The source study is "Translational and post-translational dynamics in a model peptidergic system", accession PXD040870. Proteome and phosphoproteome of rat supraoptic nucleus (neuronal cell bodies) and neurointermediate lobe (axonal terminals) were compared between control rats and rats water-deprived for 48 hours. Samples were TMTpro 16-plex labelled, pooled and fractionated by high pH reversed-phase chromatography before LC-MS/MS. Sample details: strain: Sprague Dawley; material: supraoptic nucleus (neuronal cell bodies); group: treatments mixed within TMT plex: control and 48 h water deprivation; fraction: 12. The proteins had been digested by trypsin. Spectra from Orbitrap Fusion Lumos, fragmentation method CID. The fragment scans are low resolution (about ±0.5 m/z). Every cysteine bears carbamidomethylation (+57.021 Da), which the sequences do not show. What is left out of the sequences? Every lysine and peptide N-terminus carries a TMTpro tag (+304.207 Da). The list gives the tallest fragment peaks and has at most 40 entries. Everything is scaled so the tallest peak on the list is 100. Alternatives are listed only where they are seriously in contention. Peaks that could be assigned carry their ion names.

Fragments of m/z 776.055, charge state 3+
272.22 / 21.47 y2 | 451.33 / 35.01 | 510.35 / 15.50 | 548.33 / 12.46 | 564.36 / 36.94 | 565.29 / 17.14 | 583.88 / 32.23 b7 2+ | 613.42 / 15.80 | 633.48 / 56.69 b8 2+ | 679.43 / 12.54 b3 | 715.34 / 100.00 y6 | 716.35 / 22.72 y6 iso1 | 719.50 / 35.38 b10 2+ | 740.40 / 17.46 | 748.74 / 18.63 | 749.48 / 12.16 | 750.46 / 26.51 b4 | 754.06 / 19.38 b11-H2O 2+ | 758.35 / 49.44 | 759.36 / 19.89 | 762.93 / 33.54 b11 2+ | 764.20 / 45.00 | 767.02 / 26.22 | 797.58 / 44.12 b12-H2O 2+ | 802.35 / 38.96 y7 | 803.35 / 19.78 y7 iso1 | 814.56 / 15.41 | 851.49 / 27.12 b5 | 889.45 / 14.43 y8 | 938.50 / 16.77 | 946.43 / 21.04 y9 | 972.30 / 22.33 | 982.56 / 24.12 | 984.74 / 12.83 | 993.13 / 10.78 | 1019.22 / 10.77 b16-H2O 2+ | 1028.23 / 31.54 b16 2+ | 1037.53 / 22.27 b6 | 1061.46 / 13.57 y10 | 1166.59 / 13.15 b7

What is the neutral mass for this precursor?
2325.143 Da, i.e. (m/z − 1.00728) × 3.

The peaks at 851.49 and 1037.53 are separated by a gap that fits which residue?
The residue mass of tryptophan (W) is 186.08, which matches the gap of 186.04.

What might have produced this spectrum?
NLFATWEVDGSSPSCVPR
How sure: 0.99

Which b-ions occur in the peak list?
b3, b4, b5, b6, b7, b8, b10, b11 and b16.

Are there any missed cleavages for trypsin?
No, none.

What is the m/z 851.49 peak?
The ion at m/z 851.49 is b5, corresponding to the first 5 residues (NLFAT), charge 1+.

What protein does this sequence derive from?
Phosphofurin acidic cluster sorting protein 2 (Pacs2, D3ZJG4), residues 23 to 40.